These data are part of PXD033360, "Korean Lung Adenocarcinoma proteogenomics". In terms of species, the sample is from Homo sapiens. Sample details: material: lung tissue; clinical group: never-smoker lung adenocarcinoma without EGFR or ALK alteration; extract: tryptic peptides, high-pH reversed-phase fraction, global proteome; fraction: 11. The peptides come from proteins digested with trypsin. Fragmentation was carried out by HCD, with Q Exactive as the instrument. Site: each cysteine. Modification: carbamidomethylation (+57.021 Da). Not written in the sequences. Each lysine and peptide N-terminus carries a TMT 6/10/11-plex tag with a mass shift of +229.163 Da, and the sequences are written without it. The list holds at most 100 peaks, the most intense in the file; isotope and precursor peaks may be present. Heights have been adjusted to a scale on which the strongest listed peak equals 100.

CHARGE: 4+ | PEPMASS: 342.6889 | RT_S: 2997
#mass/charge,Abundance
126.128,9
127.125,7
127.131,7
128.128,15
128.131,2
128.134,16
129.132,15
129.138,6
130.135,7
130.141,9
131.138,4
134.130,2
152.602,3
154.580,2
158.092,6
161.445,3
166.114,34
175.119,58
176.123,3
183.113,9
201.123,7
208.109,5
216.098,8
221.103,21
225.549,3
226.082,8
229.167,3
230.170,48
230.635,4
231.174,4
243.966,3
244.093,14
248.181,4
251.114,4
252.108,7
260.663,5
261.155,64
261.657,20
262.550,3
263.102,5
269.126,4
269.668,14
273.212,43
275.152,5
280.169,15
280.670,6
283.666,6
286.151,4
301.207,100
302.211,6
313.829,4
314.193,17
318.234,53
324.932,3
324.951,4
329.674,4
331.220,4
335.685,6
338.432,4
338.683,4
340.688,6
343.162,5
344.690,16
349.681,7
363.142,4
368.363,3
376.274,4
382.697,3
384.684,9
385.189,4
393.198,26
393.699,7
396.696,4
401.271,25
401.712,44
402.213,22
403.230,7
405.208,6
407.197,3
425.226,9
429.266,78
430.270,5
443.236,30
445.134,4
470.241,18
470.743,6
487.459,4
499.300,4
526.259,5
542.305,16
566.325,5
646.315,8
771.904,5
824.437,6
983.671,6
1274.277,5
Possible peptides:
#1 AQHNEVERR: very high
Modified residues: only the fixed ones
Molecular formula: C53[13C]4H95N20[15N]O18
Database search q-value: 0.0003
Residues whose order the peaks leave open: none
Matched peaks: 175.119 y1, 331.220 y2, 166.114 y2++, 230.635 y3++, 280.169 y4++, 344.690 y5++, 401.712 y6++, 470.241 y7++, 313.829 y7+++, 301.207 b1, 429.266 b2, 566.325 b3, 283.666 b3++, 340.688 b4++, 405.208 b5++, 158.092 y1-NH3, 314.193 y2-NH3, 443.236 y3-NH3, 542.305 y4-NH3, 335.685 y5-H2O++, 393.198 y6-NH3++, 275.152 b3-NH3++, 396.696 b5-NH3++, 273.212 a1, 401.271 a2, 338.432 precursor-NH3++++, 216.098 int(NE-CO), 226.082 int(NE-H2O), 244.093 int(NE), 252.108 int(HN), 286.151 int(ER), 343.162 int(NEV), 230.170 whole tag, 126.128 reporter ion, 127.125 reporter ion, 127.131 reporter ion, 128.128 reporter ion, 128.131 reporter ion, 128.134 reporter ion, 129.132 reporter ion, 129.138 reporter ion, 130.135 reporter ion, 130.141 reporter ion, 131.138 reporter ion, 176.123 y1 13C, 231.174 whole tag 13C, 280.670 y4++ 13C, 302.211 b1 13C, 338.683 precursor-NH3++++ 13C, 393.699 y6-NH3++ 13C, 402.213 y6++ 13C, 430.270 b2 13C, 470.743 y7++ 13C